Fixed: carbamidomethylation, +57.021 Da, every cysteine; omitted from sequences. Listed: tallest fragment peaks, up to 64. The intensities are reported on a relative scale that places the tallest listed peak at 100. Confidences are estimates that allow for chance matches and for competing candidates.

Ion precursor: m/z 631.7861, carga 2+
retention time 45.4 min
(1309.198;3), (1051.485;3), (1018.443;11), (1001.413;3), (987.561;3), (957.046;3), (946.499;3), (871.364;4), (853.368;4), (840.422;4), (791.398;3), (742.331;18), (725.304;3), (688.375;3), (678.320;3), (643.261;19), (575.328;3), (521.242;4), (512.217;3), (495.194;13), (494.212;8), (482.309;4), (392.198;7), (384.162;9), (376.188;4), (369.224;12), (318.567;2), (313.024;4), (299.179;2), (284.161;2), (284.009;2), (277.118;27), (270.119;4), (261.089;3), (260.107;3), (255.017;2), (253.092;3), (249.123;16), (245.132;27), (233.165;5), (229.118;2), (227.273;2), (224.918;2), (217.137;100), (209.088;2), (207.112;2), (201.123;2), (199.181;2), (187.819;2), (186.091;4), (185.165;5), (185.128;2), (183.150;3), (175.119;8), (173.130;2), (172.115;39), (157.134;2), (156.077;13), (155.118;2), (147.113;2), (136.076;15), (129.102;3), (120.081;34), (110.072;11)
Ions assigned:
156.077	y1+
270.119	y2+
384.162	y3+
512.217	y4+
643.261	y5+
742.331	y6+
871.364	y7+
1018.443	y8+
245.132	b2+
392.198	b3+
521.242	b4+
253.092	y2-NH3+
494.212	y4-H2O+
495.194	y4-NH3+
725.304	y6-NH3+
853.368	y7-H2O+
1001.413	y8-NH3+
217.137	a2+
201.123	int EV-CO
229.118	int EV
249.123	int FE-CO
260.107	int MQ
277.118	int FE
376.188	int FEV
110.072	imm. H
120.081	imm. F
Matches:
* MIFEVMQNNH	very high
Modified residues: none | Chemical formula: C54H83N15O16S2 | Calculated monoisotopic mass: 1261.5584 Da | Error: -0.6 ppm | Share of listed intensity explained: 68% | From protein: Phagosome assembly factor 1 (PHAF1, Q9BSU1) | Residues: 391-400 | Residues whose order the peaks leave open: M1-I2

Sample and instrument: Organism(s): Homo sapiens. Which fragmentation method? HCD.